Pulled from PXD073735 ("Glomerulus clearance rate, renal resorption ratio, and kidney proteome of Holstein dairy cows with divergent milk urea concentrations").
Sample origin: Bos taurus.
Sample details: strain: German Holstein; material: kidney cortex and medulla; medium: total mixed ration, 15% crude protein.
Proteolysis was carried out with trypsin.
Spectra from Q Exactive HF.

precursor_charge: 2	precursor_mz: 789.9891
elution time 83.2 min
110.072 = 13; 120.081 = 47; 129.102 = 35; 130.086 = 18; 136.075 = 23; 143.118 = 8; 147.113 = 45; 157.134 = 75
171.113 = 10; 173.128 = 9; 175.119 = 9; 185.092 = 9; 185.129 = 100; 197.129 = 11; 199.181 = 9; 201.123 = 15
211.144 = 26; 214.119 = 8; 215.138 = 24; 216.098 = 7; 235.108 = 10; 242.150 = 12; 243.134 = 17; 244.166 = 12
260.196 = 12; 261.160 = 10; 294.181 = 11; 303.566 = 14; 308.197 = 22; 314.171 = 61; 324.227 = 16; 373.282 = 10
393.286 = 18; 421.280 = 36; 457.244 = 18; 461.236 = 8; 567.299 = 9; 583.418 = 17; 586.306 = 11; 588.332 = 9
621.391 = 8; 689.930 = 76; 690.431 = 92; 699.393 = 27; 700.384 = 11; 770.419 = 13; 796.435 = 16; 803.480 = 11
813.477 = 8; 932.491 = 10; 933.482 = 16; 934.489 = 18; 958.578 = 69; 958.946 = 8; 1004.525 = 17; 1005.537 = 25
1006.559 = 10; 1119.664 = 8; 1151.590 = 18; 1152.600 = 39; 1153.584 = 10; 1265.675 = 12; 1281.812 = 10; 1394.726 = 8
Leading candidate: LSPPLIPFMPLLLK (secure, 99%)
PTMs: none
Error: +1.1 ppm
Share of listed intensity explained: 42%
Bonds covered: 7 of 13
From protein: Rap guanine nucleotide exchange factor 3 (RAPGEF3, A0AAA9STU5)
Protein positions: 867-880
Organism: Bos taurus
Order not shown by the fragments: L1-S2, P4-I6, P7-M9, P10-L11
What each peak is:
147.11  y1
260.20  y2
373.28  y3
583.42  y5
958.58  y8
1281.81  y11
689.93  y12^2
201.12  b2
621.39  b6
129.10  y1-H2O
130.09  y1-NH3
173.13  a2
308.20  PPL internal
324.23  PLI internal
421.28  PPLI internal
586.31  PFMPL internal
699.39  PLIPFM internal
120.08  immonium F
690.43  y12^2 M+1